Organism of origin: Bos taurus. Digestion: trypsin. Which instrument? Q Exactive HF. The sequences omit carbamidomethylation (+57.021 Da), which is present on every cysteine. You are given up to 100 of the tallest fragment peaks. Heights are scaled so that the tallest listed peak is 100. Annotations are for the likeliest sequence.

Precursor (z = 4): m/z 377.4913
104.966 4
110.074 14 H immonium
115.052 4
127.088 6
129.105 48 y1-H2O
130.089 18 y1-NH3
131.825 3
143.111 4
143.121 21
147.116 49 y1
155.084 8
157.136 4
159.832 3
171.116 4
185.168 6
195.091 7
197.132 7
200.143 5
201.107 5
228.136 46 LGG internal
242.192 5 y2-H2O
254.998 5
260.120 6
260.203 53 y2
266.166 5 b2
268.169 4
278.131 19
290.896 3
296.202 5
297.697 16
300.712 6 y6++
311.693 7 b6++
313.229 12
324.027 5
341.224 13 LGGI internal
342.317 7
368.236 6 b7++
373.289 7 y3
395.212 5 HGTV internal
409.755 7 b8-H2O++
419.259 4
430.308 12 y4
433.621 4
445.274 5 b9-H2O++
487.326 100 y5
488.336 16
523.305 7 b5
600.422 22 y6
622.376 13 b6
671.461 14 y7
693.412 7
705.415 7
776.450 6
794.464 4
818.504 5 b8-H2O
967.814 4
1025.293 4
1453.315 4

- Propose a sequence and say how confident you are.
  {"KHGTVVLTALGGILK": "99%"}

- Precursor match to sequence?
  The expected m/z is 377.4896, making the error +4.5 ppm.

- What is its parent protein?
  Myoglobin (MB, P68082, Equus caballus), residues 64 to 78.

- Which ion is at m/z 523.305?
  m/z 523.305, ion b5, the first 5 residues (KHGTV), charge 1+.

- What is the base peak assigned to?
  m/z 487.326 is y5: the last 5 residues (GGILK), charge 1+.